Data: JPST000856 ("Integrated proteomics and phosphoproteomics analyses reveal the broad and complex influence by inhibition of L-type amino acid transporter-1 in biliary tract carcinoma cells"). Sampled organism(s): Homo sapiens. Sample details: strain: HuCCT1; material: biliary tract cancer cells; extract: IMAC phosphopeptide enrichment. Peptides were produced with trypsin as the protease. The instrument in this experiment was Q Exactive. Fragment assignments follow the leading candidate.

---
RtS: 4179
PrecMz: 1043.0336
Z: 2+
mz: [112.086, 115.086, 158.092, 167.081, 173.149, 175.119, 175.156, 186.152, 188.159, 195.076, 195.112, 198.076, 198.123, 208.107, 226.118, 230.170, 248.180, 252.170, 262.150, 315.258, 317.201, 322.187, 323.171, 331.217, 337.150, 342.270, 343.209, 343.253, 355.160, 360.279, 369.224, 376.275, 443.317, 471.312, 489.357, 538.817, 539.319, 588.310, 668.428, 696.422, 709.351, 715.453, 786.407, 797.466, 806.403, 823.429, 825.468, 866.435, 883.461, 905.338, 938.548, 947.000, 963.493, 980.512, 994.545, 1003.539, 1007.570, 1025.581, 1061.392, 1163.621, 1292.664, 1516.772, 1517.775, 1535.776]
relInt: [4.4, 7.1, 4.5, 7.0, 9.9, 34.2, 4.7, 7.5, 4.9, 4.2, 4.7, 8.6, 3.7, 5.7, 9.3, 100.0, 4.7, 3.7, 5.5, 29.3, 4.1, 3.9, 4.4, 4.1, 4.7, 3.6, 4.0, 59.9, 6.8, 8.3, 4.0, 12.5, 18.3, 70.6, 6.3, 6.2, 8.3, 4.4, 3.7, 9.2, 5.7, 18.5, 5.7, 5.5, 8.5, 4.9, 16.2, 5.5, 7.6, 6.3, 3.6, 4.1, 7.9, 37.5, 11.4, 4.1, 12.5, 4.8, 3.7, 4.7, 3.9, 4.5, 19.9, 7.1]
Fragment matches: y_1 +R 175.119, y_5 588.310, y_7 +PT 786.407, y_8 +P 883.461, y_9 +P 980.512, b_1 +[TMT6plex]-L 343.253, b_2 +Q 471.312, b_4 +PQ 696.422, b_5 +E 825.468, b_6 +I 938.548, y_1-NH3 158.092, y_8-NH3 866.435, y_9-NH3 963.493, y_14-H3PO4 1516.772, b_7-H3PO4 1007.570, a_1 315.258, a_2 443.317, a_4 668.428, a_5 797.466, internal-PP 195.112, internal-QP-CO 198.123, internal-QP 226.118, internal-PQE-H2O 337.150, internal-PQE 355.160, immonium R-NH3 112.086, tag ion 230.170
Possible peptides:
1. [TMT6plex]-LQPQEIS[Phospho]PPPTANLDR [secure, 99%]
Share of listed intensity explained: 65%
Bond coverage: 10 of 15
Taxon: Homo sapiens
Observed mass: 2084.053 Da